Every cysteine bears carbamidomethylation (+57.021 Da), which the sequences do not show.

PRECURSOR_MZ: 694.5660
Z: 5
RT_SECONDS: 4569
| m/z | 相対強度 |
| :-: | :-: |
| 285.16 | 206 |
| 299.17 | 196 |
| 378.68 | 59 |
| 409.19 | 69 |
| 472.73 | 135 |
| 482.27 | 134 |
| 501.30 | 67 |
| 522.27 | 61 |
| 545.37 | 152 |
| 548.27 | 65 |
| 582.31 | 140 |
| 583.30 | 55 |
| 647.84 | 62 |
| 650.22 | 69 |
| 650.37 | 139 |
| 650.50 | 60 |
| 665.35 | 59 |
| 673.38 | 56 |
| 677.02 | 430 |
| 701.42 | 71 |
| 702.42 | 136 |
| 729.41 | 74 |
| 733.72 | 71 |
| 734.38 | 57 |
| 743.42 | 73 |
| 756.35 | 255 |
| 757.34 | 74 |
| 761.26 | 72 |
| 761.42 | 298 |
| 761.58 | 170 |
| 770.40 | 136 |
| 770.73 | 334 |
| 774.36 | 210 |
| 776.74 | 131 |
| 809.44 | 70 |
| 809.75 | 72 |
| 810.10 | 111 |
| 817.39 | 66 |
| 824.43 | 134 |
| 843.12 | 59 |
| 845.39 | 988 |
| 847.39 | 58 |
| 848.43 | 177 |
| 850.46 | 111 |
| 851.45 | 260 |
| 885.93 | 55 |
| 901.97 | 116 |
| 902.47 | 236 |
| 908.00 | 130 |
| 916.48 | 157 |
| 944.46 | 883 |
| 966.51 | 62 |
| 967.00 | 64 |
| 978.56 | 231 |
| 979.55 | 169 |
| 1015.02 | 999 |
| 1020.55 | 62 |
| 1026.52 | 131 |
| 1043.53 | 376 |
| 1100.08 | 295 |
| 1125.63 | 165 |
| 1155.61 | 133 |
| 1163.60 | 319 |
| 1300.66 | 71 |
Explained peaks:
285.16 int. VQG
299.17 int. QGL
378.68 b6-H2O++
472.73 b8++
522.27 b9++
545.37 y5
582.31 y10++
677.02 y18+++
733.72 y20+++
756.35 b6-H2O
757.34 b6-NH3
774.36 b6
809.44 y22+++
845.39 b7
901.97 y16++
902.47 y16++ M+1
944.46 b8
966.51 y17++
1015.02 y18++
1026.52 b9-NH3
1043.53 b9
1100.08 y20++
1163.60 y10
1300.66 y11
Ranking: {"[Carbamyl]-MLRDQSAVVVQGLPEGVAFKHPENYDLATLK": "90%"}
Precursor error: +1.9 ppm
Share of listed intensity explained: 59%

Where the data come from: The sample under study is from Homo sapiens. Peptides were produced with trypsin as the protease. Fragmentation type: HCD.